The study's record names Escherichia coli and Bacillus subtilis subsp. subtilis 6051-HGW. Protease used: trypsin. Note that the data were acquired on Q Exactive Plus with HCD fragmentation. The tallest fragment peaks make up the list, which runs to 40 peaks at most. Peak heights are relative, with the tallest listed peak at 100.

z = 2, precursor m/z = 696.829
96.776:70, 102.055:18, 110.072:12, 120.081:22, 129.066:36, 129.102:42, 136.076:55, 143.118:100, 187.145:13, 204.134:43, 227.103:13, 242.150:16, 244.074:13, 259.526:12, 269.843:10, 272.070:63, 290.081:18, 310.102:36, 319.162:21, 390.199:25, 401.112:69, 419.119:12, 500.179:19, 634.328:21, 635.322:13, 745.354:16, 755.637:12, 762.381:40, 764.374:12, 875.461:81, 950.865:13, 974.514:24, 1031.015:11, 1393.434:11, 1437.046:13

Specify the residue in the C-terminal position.
Lysine [K].

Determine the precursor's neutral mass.
It is 1391.643 Da, since (m/z − 1.00728) × 2 gives that value.

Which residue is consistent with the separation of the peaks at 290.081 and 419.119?
The spacing comes out at 129.038. That corresponds to glutamate (E), residue mass 129.043.

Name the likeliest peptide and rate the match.
EC(cam)EVLQMLADGK (near certain)

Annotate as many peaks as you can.
204.134 is y(2) | 319.162 is y(3) | 390.199 is y(4) | 634.328 is y(6) | 762.381 is y(7) | 875.461 is y(8) | 290.081 is b(2) | 419.119 is b(3) | 129.102 is y(1)-H2O | 745.354 is y(7)-NH3 | 272.070 is b(2)-H2O | 401.112 is b(3)-H2O | 500.179 is b(4)-H2O | 102.055 is a(1) | 242.150 is internal-LQ

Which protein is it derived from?
Transcriptional regulatory protein DegU (degU, P13800, Bacillus subtilis), residues 170 to 181.

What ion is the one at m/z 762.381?
The peak at m/z 762.381 belongs to y(7), i.e. the last 7 residues (QMLADGK), charge 1+.

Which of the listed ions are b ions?
b2 and b3.

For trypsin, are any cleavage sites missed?
It has none.